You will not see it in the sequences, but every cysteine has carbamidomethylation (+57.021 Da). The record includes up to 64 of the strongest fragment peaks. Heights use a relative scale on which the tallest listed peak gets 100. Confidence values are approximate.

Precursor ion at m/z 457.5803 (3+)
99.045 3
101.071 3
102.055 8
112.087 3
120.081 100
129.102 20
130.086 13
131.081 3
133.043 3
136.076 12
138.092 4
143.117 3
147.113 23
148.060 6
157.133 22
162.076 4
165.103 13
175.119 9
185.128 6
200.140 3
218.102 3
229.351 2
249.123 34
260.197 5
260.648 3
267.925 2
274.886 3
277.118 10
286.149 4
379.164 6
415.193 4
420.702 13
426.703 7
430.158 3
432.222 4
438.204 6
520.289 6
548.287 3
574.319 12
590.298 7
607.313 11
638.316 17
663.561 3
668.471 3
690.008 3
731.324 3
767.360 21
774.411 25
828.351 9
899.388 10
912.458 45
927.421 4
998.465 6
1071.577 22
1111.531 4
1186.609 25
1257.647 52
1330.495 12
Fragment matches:
y11 1257.647
y10 1186.609
y1 147.113
a2 157.133
y9 1071.577
y1-H2O 129.102
y1-NH3 130.086
immonium E 102.055
b2 185.128
y2 260.197
b10 1111.531
b5²⁺ 286.149
immonium R-NH3 112.087
immonium Q 101.071
Candidate: LADDRPSQEVIK
P(correct): 99%
Modified residues: none
Calculated monoisotopic mass: 1369.7201 Da
Matched intensity: 31%
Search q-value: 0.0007
Source protein: Outer membrane protein OmpA (SAMN05444388_10515, A0A1M5NJH2)
Residues: 45-56
Organism: Flavobacterium johnsoniae
Neutral mass: 1369.719 Da
Residues the ladder does not order: D4-R5, P6-V10

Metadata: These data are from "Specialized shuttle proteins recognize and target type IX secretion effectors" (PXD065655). The sample under study is from Flavobacterium johnsoniae. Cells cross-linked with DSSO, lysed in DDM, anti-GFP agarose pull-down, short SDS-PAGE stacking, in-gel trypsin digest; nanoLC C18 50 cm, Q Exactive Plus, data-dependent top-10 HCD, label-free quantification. The digest was prepared with trypsin. Source instrument: Q Exactive Plus. Fragment m/z values are singly charged equivalents where a charge could be assigned, and as recorded otherwise.